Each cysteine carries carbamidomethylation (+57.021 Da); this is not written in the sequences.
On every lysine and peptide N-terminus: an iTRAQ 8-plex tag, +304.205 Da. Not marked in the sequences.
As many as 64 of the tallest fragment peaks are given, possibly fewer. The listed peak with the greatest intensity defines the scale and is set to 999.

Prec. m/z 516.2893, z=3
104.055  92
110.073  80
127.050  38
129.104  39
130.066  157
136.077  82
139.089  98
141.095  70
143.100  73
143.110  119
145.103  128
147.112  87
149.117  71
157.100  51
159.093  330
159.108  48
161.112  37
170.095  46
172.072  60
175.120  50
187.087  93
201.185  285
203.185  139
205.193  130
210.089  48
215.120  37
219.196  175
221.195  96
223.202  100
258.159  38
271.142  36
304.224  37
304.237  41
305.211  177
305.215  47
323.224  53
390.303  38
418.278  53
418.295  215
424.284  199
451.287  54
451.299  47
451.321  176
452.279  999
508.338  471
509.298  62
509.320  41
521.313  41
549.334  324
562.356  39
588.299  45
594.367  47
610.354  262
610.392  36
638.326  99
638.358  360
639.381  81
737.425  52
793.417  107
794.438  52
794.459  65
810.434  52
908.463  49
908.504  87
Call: FWVGNMGK (99%)
Monoisotopic mass: 1545.8587 Da; Error: -8.2 ppm; Share of listed intensity explained: 48%; Cleavages seen: 7 of 7; Protein match: Acyl-coenzyme A oxidase (ACOX3, A0ABI7Z2U2); Protein positions: 195-202; Measured neutral mass: 1545.846 Da
What each peak is: 451.321 (y1+ +K) | 508.338 (y2+ +G) | 639.381 (y3+ +M) | 810.434 (y5+ +GN) | 452.279 (b1+ +F) | 638.358 (b2+ +W) | 737.425 (b3+ +V) | 794.459 (b4+ +G) | 908.504 (b5+ +N) | 793.417 (y5-NH3+) | 424.284 (a1+) | 610.354 (a2+) | 172.072 (int. GN) | 104.055 (imm M) | 159.093 (imm W) | 305.211 (intact tag)

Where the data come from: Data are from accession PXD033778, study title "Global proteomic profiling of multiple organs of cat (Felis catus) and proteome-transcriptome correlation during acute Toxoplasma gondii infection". The sample is from Felis catus. Recorded for this sample: time: 7 days post-infection. Digestion: trypsin. The instrument in this experiment was TripleTOF 5600.